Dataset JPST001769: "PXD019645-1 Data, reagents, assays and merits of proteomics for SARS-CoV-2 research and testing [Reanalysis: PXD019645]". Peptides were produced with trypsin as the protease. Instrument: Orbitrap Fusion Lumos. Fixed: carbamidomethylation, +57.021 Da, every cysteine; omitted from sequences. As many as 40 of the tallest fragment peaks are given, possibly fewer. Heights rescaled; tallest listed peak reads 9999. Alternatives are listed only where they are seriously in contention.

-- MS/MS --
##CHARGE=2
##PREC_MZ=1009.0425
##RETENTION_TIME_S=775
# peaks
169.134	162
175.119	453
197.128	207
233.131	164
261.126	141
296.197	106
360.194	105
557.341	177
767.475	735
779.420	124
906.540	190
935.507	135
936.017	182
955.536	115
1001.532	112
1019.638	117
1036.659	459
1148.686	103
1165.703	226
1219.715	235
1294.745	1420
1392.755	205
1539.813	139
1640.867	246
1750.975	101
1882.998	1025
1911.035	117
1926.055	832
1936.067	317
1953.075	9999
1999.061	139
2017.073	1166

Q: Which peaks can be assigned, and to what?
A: y1 +R (175.119), y5 (557.341), y7 +PL (767.475), y9 +LR (1036.659), y10 +E (1165.703), y11 +E (1294.745), b2 +M(ox)L (261.126), b3 +V (360.194), y9-NH3 (1019.638), y12-NH3 (1392.755), y14-NH3 (1640.867), b2-CH4SO (197.128), b3-CH4SO (296.197), a2 (233.131), prec (2017.073)

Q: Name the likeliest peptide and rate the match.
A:
1. M(ox)LVTFDEELRPLPVSVR, probability 99%

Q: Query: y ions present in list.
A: y1, y5, y7, y9, y10 and y11.

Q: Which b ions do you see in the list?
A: b2 and b3.

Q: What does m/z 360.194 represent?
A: m/z 360.194 corresponds to b3, i.e. the first 3 residues (MLV), charge 1+.

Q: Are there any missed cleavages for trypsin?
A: There are none.